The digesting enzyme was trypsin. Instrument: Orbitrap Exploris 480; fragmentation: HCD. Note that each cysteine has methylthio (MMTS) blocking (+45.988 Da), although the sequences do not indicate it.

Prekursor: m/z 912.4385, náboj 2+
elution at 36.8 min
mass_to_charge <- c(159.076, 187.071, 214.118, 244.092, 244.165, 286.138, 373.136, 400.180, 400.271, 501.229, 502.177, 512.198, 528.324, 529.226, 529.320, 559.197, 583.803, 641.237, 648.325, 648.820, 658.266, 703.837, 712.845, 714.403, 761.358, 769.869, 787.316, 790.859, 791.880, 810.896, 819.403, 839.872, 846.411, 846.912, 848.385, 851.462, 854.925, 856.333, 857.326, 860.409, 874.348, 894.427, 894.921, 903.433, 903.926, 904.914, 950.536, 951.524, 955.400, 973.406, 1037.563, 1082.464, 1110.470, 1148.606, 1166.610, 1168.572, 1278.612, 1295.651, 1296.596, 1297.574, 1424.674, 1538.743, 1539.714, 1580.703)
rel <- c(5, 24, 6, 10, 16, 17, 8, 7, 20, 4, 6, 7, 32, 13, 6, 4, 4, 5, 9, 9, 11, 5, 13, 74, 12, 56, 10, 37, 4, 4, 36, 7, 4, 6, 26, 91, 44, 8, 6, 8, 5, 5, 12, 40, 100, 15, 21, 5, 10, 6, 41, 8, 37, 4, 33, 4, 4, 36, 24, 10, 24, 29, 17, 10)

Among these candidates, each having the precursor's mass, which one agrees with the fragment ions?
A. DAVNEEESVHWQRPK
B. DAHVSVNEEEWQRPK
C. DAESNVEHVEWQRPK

A: DAVNEEESVHWQRPK.

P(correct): 99%
Interpreted peaks: 159.076 is a2, 187.071 is b2, 214.118 is int(VN), 244.092 is int(NE), 244.165 is y2, 286.138 is b3, 373.136 is int(NEE), 400.180 is b4, 400.271 is y3, 501.229 is a5, 502.177 is int(NEEE), 512.198 is b5-NH3, 528.324 is y4, 529.226 is b5, 583.803 is y9 2+, 641.237 is b6-NH3, 648.325 is y10 2+, 658.266 is b6, 703.837 is y11-H2O 2+, 712.845 is y11 2+, 714.403 is y5, 761.358 is y12-NH3 2+, 769.869 is y12 2+, 787.316 is b7, 790.859 is b13 2+, 810.896 is y13-NH3 2+, 819.403 is y13 2+, 846.411 is y14-NH3 2+, 846.912 is y14-NH3 2+ isotope, 851.462 is y6, 854.925 is y14 2+, 856.333 is b8-H2O, 857.326 is b8-NH3, 874.348 is b8, 903.433 is parent-H2O 2+, 903.926 is parent-NH3 2+, 950.536 is y7, 955.400 is b9-H2O, 973.406 is b9, 1037.563 is y8, 1110.470 is b10, 1148.606 is y9-H2O, 1166.610 is y9, 1278.612 is y10-NH3, 1295.651 is y10, 1424.674 is y11, 1538.743 is y12, 1580.703 is b13